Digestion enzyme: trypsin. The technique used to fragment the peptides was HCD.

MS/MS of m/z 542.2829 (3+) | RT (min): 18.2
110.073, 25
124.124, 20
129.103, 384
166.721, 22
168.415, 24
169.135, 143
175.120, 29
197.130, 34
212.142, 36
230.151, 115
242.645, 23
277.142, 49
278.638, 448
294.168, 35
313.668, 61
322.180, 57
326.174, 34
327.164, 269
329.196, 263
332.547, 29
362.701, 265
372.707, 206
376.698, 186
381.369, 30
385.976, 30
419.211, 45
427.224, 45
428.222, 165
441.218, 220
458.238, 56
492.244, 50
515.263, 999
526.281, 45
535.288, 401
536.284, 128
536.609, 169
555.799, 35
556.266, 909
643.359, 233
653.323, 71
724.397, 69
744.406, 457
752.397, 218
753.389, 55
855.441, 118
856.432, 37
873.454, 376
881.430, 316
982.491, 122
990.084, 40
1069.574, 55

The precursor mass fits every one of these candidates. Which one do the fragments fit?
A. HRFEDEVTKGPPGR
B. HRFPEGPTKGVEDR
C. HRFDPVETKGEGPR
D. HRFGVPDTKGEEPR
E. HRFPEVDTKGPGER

C

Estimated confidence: 99%
Fragment assignments: 110.073 -> imm H, 169.135 -> int(PV-CO), 175.120 -> y1, 197.130 -> int(PV), 212.142 -> int(TK-H2O), 230.151 -> int(TK), 277.142 -> b2-NH3, 278.638 -> b4^2, 294.168 -> b2, 313.668 -> y6-NH3^2, 322.180 -> y6^2, 326.174 -> int(PVE), 327.164 -> b5^2, 329.196 -> y3, 372.707 -> y7^2, 376.698 -> b6^2, 427.224 -> int(PVET), 428.222 -> y8-H2O^2, 441.218 -> b7^2, 458.238 -> y4, 515.263 -> y5, 526.281 -> y10-H2O^2, 535.288 -> y10^2, 536.284 -> p-H2O^3, 536.609 -> p-NH3^3, 555.799 -> b9^2, 556.266 -> b4, 643.359 -> y6, 653.323 -> b5, 724.397 -> a6, 744.406 -> y7, 752.397 -> b6, 855.441 -> y8-H2O, 856.432 -> y8-NH3, 873.454 -> y8, 881.430 -> b7, 982.491 -> b8, 1069.574 -> y10